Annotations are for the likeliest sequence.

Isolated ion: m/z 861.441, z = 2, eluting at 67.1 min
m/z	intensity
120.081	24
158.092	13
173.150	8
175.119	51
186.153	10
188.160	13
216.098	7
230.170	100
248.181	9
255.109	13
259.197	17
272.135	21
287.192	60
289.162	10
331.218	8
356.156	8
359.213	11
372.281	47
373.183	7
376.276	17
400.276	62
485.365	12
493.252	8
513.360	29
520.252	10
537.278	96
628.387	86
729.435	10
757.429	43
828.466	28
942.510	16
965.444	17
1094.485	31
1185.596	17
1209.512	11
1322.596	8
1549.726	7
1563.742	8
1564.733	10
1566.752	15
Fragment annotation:
175.12,y1
289.16,y2
537.28,y4
965.44,y8
1094.49,y9
1209.51,y10
1322.60,y11
287.19,b1
400.28,b2
513.36,b3
628.39,b4
757.43,b5
828.47,b6
942.51,b7
1185.60,b9
158.09,y1-NH3
272.14,y2-NH3
373.18,y3-NH3
520.25,y4-NH3
259.20,a1
372.28,a2
485.37,a3
729.44,a5
216.10,TN internal
120.08,imm(F)
230.17,whole tag
First choice: (+229.16)-GLIDEANQDFTNR
Conf.: confident, 99%
Alternatives: n/a
PTMs: a TMT 6/10/11-plex tag on the N-terminus | Elemental formula: C70[13C]4H117N20[15N]O26 | Theoretical neutral mass: 1720.8583 Da | Intensity explained: 85% | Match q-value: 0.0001 | Protein: Fibrinogen alpha chain (Fga, E9PV24) | Position in protein: 73-85 | Taxon: Mus musculus | Precursor neutral mass: 1720.867 Da | Order taken from the database: Q8-D9, F10-T11

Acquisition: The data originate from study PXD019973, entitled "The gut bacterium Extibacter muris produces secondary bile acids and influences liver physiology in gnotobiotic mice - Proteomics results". In terms of species, the sample is from Mus musculus. Experimental condition: material: liver. Proteolysis: trypsin. Instrument | Q Exactive HF.